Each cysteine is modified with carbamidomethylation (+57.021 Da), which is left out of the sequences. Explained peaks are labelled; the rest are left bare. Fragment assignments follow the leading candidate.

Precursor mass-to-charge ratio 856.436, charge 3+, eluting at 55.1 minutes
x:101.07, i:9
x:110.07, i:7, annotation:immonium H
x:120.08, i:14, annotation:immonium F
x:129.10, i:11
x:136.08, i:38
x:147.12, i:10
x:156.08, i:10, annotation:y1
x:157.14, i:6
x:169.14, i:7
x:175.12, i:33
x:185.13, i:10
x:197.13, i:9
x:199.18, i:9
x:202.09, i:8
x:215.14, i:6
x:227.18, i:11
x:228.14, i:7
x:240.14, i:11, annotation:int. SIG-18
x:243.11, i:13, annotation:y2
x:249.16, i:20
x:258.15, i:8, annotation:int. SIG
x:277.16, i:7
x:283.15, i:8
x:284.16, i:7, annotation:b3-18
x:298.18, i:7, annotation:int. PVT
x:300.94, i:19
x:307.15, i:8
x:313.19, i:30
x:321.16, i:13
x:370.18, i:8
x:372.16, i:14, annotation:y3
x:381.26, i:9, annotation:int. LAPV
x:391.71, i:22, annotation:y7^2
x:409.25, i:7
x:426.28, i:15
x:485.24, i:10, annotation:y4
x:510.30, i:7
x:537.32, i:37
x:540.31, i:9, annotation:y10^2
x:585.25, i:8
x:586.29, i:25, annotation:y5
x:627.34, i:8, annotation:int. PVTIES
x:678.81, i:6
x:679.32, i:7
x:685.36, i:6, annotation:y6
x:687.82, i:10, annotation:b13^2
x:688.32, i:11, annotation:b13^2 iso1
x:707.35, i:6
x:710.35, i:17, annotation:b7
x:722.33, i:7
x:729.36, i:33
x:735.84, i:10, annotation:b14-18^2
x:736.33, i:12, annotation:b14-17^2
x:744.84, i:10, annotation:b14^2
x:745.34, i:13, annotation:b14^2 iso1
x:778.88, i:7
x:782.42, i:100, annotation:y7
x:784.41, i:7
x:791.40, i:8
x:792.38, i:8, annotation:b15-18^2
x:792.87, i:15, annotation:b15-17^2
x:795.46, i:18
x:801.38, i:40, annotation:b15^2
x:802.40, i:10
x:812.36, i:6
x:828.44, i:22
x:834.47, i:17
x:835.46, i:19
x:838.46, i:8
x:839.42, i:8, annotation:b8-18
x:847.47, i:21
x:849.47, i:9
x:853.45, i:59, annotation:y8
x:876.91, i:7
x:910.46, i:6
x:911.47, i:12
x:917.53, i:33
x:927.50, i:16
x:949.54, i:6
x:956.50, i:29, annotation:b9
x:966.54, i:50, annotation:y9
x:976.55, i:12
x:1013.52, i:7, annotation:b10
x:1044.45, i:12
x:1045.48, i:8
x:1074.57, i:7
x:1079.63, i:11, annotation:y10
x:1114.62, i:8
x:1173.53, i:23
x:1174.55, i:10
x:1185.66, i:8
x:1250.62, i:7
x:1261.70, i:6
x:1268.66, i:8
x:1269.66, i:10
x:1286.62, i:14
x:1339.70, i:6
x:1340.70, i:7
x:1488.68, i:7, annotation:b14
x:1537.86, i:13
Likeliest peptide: TSIGDHVFVGCNSNLLAPVTIESH
Match confidence: secure, 98%
PTMs: only the fixed ones
Elemental formula: C111H175N31O37S
Calculated monoisotopic mass: 2566.2486 Da
Explained intensity: 42%
Backbone bonds with an ion: 14 of 23
Observed mass: 2566.286 Da
Residues whose order the peaks leave open: T1-V7, F8-V9, C11-S13

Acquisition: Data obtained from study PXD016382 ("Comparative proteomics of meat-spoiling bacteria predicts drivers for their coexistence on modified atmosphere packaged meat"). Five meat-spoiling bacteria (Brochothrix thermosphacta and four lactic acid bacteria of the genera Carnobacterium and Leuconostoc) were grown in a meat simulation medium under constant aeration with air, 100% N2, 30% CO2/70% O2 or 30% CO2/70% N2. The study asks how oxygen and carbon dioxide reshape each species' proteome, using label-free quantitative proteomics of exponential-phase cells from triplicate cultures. Sample conditions: material: bacterial cells; medium: meat simulation medium; time: exponential growth phase. Digestion was done with trypsin. Fragmentation by HCD; spectra measured on Q Exactive HF-X.